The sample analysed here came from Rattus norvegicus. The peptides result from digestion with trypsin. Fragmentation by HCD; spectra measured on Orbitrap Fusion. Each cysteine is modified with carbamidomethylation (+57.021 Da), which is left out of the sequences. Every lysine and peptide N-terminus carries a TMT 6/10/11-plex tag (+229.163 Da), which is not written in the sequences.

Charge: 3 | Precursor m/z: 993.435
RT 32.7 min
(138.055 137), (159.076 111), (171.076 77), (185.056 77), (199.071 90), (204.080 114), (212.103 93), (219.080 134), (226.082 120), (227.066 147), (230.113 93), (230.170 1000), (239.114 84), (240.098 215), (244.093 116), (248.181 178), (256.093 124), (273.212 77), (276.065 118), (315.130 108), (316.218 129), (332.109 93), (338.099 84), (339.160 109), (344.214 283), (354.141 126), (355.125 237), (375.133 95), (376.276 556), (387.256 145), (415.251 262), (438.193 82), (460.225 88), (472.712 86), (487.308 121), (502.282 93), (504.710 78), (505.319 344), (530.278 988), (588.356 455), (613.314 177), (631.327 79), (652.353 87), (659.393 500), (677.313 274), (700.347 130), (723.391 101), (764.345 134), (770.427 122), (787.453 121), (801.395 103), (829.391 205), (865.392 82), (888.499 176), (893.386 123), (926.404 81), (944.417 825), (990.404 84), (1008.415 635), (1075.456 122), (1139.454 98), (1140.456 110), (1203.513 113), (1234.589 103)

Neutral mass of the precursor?
Subtract 1.00728 from the m/z and multiply the result by 3: 2977.283 Da.

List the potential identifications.
NADM(+15.99)SEDMQQDAVDCATQAM(+15.99)EK
Conf.: 0.99

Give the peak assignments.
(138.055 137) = unknown, (159.076 111) = unknown, (171.076 77) = unknown, (185.056 77) = unknown, (199.071 90) = unknown, (204.080 114) = unknown, (212.103 93) = unknown, (219.080 134) = unknown, (226.082 120) = unknown, (227.066 147) = unknown, (230.113 93) = unknown, (230.170 1000) = whole tag, (239.114 84) = unknown, (240.098 215) = unknown, (244.093 116) = unknown, (248.181 178) = unknown, (256.093 124) = unknown, (273.212 77) = unknown, (276.065 118) = unknown, (315.130 108) = internal QDA, (316.218 129) = a_1, (332.109 93) = internal SED, (338.099 84) = unknown, (339.160 109) = unknown, (344.214 283) = b_1, (354.141 126) = unknown, (355.125 237) = unknown, (375.133 95) = internal DMQ, (376.276 556) = y_1, (387.256 145) = a_2, (415.251 262) = b_2, (438.193 82) = unknown, (460.225 88) = unknown, (472.712 86) = unknown, (487.308 121) = y_2-H2O, (502.282 93) = a_3, (504.710 78) = unknown, (505.319 344) = y_2, (530.278 988) = b_3, (588.356 455) = y_3-CH4SO, (613.314 177) = b_4-CH4SO, (631.327 79) = unknown, (652.353 87) = y_3, (659.393 500) = y_4-CH4SO, (677.313 274) = b_4, (700.347 130) = b_5-CH4SO, (723.391 101) = y_4, (764.345 134) = b_5, (770.427 122) = unknown, (787.453 121) = y_5-CH4SO, (801.395 103) = unknown, (829.391 205) = b_6-CH4SO, (865.392 82) = a_6, (888.499 176) = y_6-CH4SO, (893.386 123) = b_6, (926.404 81) = unknown, (944.417 825) = b_7-CH4SO, (990.404 84) = b_7-H2O, (1008.415 635) = b_7, (1075.456 122) = b_8-CH4SO, (1139.454 98) = b_8, (1140.456 110) = b_8 isotope, (1203.513 113) = b_9-CH4SO, (1234.589 103) = y_9-CH4SO

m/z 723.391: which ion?
Assignment for m/z 723.391: y_4, i.e. the last 4 residues (AMEK), charge 1+.

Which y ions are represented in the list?
y1, y2, y3 and y4.

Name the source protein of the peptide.
Dynein light chain 2, cytoplasmic (Dynll2, Q78P75), residues 10 to 31.

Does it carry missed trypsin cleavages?
There are none.